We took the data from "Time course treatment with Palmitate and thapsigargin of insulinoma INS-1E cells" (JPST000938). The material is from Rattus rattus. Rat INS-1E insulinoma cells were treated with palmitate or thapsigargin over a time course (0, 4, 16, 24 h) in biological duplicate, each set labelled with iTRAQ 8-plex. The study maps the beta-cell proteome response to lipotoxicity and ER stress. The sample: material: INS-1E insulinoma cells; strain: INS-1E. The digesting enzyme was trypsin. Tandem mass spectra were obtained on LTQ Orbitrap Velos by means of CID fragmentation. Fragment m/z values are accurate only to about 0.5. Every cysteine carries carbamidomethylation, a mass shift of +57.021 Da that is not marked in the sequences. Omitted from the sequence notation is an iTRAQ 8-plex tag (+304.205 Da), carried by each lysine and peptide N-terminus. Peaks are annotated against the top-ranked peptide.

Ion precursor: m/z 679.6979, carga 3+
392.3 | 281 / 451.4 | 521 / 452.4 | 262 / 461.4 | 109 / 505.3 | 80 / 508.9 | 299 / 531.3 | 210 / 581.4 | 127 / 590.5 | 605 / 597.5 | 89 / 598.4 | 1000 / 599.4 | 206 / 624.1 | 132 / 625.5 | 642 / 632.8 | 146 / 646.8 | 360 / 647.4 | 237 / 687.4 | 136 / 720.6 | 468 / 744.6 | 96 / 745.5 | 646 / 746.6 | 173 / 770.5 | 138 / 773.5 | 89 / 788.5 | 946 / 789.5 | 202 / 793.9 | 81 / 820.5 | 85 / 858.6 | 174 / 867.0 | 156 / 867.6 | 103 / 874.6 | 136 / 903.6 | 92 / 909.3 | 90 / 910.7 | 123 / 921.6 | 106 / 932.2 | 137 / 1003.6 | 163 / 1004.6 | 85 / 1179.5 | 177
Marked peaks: 451.4 y1; 598.4 y2; 745.5 y3; 858.6 y4; 625.5 y7++; 531.3 b2; 687.4 b4; 788.5 b5; 1179.5 b8; 590.5 b8++; 646.8 b9++; 720.6 b10++; 770.5 b5-H2O; 581.4 y2-NH3 or b8-H2O++; 599.4 y2 isotope; 746.6 y3 isotope; 789.5 b5 isotope
Likeliest peptide: ED[-18.0106]GVTPFM[+15.9949]IFFK
Certainty: toss-up, 50%
Lower-ranked matches: E[-18.0106]DGVTPFM[+15.9949]IFFK (long shot, 35%); ED[-18.0106]GVTP[+15.9949]FMIFFK (long shot, 5%); none of these (long shot, 10%)
The fragments leave the site open.
Observed mass: 2036.072 Da